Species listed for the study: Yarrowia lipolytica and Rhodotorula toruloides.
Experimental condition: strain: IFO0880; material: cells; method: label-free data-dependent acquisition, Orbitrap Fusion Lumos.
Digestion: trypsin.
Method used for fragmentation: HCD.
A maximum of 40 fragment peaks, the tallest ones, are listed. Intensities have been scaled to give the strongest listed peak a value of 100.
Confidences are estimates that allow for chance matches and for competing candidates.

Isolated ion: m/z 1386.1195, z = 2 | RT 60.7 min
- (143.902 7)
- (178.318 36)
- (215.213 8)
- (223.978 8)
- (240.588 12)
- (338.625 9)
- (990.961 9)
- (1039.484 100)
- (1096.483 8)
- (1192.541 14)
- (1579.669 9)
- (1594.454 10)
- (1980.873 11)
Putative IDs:
* GPFYDNPPPGPYGGYPPAASSSGEYAR | 60%
* another sequence or form | 40%
Neutral mass: 2770.224 Da
Ion assignments: 1192.541: y12; 1980.873: y20; 990.961: y20++; 1039.484: y21++; 1096.483: y22++; 1579.669: b15